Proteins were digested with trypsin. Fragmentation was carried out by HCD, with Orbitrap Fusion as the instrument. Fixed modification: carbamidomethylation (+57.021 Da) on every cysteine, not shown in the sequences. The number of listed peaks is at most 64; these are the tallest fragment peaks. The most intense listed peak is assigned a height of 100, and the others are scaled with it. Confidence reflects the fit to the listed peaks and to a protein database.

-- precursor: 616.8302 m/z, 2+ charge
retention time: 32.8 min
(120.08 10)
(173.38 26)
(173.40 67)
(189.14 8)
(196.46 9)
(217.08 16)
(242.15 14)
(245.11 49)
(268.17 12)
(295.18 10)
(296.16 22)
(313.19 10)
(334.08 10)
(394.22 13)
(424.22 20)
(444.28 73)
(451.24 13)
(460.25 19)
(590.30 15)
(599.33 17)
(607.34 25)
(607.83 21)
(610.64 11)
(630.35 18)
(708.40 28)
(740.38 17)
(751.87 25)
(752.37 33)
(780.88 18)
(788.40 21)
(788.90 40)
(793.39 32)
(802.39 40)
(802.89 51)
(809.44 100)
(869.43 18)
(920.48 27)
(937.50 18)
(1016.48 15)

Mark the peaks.
444.28 is y4; 607.34 is y5 +Y; 708.40 is y6 +T; 809.44 is y7 +T; 937.50 is y8 +Q; 296.16 is b3 +(-17.03)-QAL; 424.22 is b4 +Q; 920.48 is y8-17; 460.25 is y8-18^2; 268.17 is a3; 607.83 is prec-18^2; 313.19 is int ALQ

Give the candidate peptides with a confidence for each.
(-17.03)-QALQTTYPSLK
Reliability: 0.99

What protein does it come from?
Citramalate synthase (leuA2, A0A0D8FW24), residues 407 to 417.

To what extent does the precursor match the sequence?
Calc. m/z 616.8297, error +0.8 ppm.

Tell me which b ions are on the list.
b3 and b4.

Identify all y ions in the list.
y4, y5, y6, y7 and y8.